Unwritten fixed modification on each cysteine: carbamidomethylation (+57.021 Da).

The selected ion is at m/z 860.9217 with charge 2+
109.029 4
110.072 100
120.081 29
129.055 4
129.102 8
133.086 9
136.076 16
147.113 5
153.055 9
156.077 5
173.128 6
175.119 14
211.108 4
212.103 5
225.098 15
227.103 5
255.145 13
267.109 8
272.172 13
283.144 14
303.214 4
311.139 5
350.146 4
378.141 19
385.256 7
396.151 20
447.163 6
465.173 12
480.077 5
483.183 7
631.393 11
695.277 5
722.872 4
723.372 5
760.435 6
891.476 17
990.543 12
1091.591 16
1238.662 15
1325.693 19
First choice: EEHSFTVMEFVLPR, near certain
Formula: C78H117N19O23S | Cleavages seen: 10 of 13 | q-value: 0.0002 | Order not fixed by the main ion series: E1-H3, F10-V11
Matched peaks:
109.029 4 (n/a)
110.072 100 (H immonium)
120.081 29 (F immonium)
129.055 4 (n/a)
129.102 8 (n/a)
133.086 9 (n/a)
136.076 16 (n/a)
147.113 5 (n/a)
153.055 9 (n/a)
156.077 5 (n/a)
173.128 6 (n/a)
175.119 14 (y1)
211.108 4 (n/a)
212.103 5 (n/a)
225.098 15 (int(HS))
227.103 5 (n/a)
255.145 13 (y2-NH3)
267.109 8 (int(EH))
272.172 13 (y2)
283.144 14 (n/a)
303.214 4 (n/a)
311.139 5 (n/a)
350.146 4 (n/a)
378.141 19 (b3-H2O)
385.256 7 (y3)
396.151 20 (b3)
447.163 6 (n/a)
465.173 12 (b4-H2O)
480.077 5 (n/a)
483.183 7 (b4)
631.393 11 (y5)
695.277 5 (n/a)
722.872 4 (y12-H2O 2+)
723.372 5 (y12-NH3 2+)
760.435 6 (y6)
891.476 17 (y7)
990.543 12 (y8)
1091.591 16 (y9)
1238.662 15 (y10)
1325.693 19 (y11)

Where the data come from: Organism of origin: Rattus norvegicus. The digesting enzyme was trypsin.